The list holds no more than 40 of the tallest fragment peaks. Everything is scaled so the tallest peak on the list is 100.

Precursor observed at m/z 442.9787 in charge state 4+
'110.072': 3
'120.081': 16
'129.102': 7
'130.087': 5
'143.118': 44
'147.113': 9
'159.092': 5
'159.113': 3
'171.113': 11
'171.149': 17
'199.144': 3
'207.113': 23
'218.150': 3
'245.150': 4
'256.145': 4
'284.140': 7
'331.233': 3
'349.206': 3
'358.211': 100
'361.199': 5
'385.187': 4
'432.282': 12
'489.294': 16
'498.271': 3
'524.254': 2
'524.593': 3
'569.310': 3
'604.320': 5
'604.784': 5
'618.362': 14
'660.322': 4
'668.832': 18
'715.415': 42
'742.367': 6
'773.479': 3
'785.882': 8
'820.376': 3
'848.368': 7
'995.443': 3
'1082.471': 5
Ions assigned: y1+ +K (147.113), y3+ +WR (489.294), y3++ (245.150), y4+ +D (604.320), y9++ (668.832), y10++ +F (742.367), y11++ +S (785.882), y11+++ (524.254), b2+ +VV (199.144), y1-H2O+ (129.102), y1-NH3+ (130.087), y9-NH3++ (660.322), a2+ (171.149), imm. F (120.081), imm. W (159.092), y11+++ isotope (524.593)
Sequence: VVSFWRNEFDWRK
How sure: 99%
Modifications: none; Elemental formula: C84H117N23O20; Calculated monoisotopic mass: 1767.8845 Da; Mass error: +0.7 ppm; Share of listed intensity explained: 29%; Measured neutral mass: 1767.886 Da

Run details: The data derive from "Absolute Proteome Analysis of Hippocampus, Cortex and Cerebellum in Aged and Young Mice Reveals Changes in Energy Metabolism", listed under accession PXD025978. Sample species: Mus musculus. The sample: strain: C57BL/10J; extract: SDS lysate, MED FASP LysC and trypsin digest. The enzyme used for digestion was trypsin. MS instrument: Q Exactive HF | fragmentation: HCD.